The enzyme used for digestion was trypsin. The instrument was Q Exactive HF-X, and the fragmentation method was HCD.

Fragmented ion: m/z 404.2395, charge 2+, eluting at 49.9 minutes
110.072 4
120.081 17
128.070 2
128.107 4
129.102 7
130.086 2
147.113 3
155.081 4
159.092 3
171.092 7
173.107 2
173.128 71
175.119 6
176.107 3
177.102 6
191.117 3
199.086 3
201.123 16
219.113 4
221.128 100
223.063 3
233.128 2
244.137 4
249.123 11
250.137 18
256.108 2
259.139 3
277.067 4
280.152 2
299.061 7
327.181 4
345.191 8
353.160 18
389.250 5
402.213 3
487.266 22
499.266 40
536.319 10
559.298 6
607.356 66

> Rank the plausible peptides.
- TVAFLTR - good

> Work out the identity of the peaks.
y1 at 175.119, y3 at 389.250, y4 at 536.319, y5 at 607.356, b2 at 201.123, y2-NH3 at 259.139, a2 at 173.128, F immonium at 120.081

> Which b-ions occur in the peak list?
b2.

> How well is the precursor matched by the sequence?
From the calculated m/z, 404.2398, an error of -0.7 ppm follows.